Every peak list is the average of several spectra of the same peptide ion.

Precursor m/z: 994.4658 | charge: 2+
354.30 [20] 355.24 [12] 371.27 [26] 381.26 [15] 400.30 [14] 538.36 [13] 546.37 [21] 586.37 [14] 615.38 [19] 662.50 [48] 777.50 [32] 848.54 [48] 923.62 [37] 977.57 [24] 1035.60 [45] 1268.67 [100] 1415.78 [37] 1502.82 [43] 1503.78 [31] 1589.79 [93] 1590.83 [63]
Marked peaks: 662.50 y6; 777.50 y7 +D; 848.54 y8 +A; 977.57 y9 +E; 1268.67 y12 +SFG; 1415.78 y13 +F; 1502.82 y14 +S; 1589.79 y15 +S; 381.26 b4-H2O; 371.27 a4; 1503.78 y14 isotope; 1590.83 y15 isotope
Interpretation: NANVSSFSFGEADIDSTVK, good
Modified residues: none | Calculated mass: 1986.9171 Da | Share of listed intensity explained: 74% | Order not fixed by the main ion series: N1-V4, S8-G10, I14-K19

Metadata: The sample derives from Zea mays. Fragmented by HCD. Expect fragment mass errors of up to 0.5 m/z.